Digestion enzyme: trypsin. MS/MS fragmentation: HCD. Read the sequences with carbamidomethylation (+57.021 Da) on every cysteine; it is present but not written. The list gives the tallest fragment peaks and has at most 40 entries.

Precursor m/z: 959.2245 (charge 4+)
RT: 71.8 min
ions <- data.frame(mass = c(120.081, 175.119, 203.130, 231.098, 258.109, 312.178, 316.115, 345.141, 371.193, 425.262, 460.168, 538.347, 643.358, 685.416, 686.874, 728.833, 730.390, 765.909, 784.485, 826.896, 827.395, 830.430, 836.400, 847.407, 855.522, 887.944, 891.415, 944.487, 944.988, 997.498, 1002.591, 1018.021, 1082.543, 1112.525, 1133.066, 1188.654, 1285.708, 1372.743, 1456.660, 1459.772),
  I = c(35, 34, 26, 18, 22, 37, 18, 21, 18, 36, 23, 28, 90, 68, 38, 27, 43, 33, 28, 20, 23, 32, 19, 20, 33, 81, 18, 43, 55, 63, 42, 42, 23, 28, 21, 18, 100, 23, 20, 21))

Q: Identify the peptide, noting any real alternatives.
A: SSTIASDHVVDTQDLTEFLDEASSPGEFAVFLLHR
How sure: 0.99

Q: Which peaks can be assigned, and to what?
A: 1285.708 (y11), 643.358 (y11²⁺), 887.944 (y16²⁺), 685.416 (y5), 997.498 (b10), 944.988 (y17²⁺ iso1), 944.487 (y17²⁺), 730.390 (y13²⁺), 1002.591 (y8), 1018.021 (y18²⁺), 686.874 (y12²⁺), 312.178 (y2), 425.262 (y3), 120.081 (immonium F), 175.119 (y1), 765.909 (y14²⁺), 855.522 (y7), 830.430 (y15²⁺), 784.485 (y6), 538.347 (y4), 1112.525 (b11), 728.833 (b14²⁺), 827.395 (b16-H2O²⁺ iso1), 460.168 (int. DTQD), 1372.743 (y12), 1082.543 (y19²⁺), 258.109 (b3-H2O), 1133.066 (y20²⁺), 345.141 (int. DTQ), 1459.772 (y13), 826.896 (b16-H2O²⁺), 1456.660 (b14), 231.098 (int. TE), 891.415 (b17-H2O²⁺), 1188.654 (y10), 316.115 (int. DEA), 371.193 (b4-H2O)

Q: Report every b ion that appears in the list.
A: b10, b11 and b14.

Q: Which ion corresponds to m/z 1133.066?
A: m/z 1133.066 is identified as y20²⁺, representing the last 20 residues (TEFLDEASSPGEFAVFLLHR), charge 2+.